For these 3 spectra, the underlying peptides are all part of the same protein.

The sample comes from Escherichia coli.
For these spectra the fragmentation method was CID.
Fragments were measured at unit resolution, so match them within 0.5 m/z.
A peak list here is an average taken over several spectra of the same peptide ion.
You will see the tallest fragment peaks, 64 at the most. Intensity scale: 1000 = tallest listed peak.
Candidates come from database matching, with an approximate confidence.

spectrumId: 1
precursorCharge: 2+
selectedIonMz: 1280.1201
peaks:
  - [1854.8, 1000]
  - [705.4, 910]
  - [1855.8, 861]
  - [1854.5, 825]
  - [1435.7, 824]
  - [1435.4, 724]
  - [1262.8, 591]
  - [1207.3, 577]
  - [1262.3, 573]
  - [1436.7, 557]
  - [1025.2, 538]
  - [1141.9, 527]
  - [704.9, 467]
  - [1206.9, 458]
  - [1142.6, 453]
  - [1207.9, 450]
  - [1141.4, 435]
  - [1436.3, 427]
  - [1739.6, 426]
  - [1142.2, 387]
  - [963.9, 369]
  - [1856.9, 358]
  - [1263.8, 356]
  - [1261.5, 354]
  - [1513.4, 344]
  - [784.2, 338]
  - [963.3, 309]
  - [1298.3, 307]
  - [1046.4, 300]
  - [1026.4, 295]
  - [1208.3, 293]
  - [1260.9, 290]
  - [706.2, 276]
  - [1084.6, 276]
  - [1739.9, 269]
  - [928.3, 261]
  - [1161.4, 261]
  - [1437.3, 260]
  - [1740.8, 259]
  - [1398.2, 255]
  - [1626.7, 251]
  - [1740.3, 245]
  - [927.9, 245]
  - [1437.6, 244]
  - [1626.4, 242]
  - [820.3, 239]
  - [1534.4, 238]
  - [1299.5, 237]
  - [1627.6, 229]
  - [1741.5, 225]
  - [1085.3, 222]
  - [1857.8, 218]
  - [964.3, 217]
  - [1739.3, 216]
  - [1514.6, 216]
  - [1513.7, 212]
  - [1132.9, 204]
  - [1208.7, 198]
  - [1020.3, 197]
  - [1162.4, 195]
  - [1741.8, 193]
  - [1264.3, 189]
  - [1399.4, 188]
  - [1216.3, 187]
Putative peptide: C[Pyro-carbamidomethyl]VGIQNEQLVHHDIIDAIENMK (99%)
Assignments:
mz,ion
704.9,y6
784.2,b7
820.3,y7
927.9,b16^2
963.3,b17^2
1025.2,b9
1046.4,y9
1141.4,b20^2
1161.4,y10
1162.4,y10 13C
1206.9,b21^2
1261.5,b11
1298.3,y11
1299.5,y11 13C
1398.2,b12
1435.7,y12
1513.4,b13
1534.4,y13
1626.7,b14
1627.6,b14 13C
1739.6,b15
1854.8,b16
1855.8,b16 13C

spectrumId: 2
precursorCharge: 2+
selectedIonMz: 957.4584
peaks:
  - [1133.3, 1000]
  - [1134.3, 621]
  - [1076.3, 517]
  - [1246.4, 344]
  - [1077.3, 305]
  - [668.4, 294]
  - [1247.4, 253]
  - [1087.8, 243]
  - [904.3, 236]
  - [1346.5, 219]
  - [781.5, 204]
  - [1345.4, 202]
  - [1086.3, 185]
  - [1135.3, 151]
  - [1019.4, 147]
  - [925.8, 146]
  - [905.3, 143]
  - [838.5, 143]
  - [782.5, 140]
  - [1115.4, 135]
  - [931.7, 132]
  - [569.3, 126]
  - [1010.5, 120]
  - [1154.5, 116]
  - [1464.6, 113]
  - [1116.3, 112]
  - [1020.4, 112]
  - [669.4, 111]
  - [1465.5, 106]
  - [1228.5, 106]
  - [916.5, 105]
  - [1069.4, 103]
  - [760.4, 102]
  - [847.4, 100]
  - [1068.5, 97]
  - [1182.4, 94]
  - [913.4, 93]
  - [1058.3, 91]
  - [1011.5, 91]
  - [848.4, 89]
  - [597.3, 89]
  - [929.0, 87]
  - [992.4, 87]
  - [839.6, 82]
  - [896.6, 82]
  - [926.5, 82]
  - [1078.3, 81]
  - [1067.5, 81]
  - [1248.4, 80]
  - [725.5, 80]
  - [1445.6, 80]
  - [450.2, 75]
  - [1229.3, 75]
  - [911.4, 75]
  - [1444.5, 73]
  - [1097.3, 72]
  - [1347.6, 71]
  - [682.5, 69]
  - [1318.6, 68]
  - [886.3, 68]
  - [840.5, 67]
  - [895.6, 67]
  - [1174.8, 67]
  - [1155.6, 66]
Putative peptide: GIDALVVIGGDGSYM[Oxidation]GAM[Oxidation]R (99%)
Assignments:
mz,ion
450.2,y4
569.3,b6
597.3,y5
668.4,b7
669.4,b7 13C
760.4,y6
781.5,b8
838.5,b9
839.6,b9 13C
847.4,y7
886.3,y8-18
895.6,b10
904.3,y8
905.3,y8 13C
929.0,y18^2
992.4,b11-18
1010.5,b11
1011.5,b11 13C
1019.4,y9
1020.4,y9 13C
1058.3,y10-18
1067.5,b12
1076.3,y10
1077.3,y10 13C
1115.4,y11-18
1116.3,y11-18 13C
1133.3,y11
1134.3,y11 13C
1154.5,b13
1155.6,b13 13C
1228.5,y12-18
1229.3,y12-18 13C
1246.4,y12
1247.4,y12 13C
1345.4,y13
1444.5,y14
1445.6,y14 13C
1464.6,b15
1465.5,b15 13C

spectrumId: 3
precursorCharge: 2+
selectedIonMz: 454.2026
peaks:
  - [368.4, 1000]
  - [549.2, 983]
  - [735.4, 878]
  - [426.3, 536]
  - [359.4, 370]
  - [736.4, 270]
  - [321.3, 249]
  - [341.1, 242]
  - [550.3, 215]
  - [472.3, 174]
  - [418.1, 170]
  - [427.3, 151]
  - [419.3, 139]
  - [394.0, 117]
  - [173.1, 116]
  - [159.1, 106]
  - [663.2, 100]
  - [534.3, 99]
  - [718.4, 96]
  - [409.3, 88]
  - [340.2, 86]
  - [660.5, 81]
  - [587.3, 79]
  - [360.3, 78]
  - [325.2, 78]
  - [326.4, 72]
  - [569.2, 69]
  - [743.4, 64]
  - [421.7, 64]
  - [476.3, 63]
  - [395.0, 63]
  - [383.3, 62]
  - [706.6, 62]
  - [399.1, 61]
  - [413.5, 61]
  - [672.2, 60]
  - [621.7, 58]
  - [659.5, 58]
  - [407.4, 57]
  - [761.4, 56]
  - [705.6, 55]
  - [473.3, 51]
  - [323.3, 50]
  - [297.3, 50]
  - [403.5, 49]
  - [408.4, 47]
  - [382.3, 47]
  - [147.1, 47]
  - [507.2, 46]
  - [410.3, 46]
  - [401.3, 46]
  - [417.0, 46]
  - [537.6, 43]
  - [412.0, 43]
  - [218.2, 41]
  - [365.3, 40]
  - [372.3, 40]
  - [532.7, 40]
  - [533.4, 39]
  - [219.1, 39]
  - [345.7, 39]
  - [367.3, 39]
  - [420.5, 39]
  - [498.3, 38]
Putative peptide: GDWLDCAK (99%)
Assignments:
mz,ion
147.1,y1
159.1,W immonium
173.1,b2
218.2,y2
321.3,y3
341.1,b3-18
359.4,y6-18^2 or b3
368.4,y6^2
472.3,b4
473.3,b4 13C
549.2,y5
550.3,y5 13C
569.2,b5-18
587.3,b5
672.2,b6-18
718.4,y6-17
735.4,y6
736.4,y6 13C
743.4,b7-18
761.4,b7

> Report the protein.
ATP-dependent 6-phosphofructokinase isozyme 1 (pfkA, P0A796).

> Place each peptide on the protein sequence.
GIDALVVIGGDGSYMGAMR (94-112), CVGIQNEQLVHHDIIDAIENMK (284-305), GDWLDCAK (310-317).

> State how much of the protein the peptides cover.
In residues: 49 of 320, or 15%.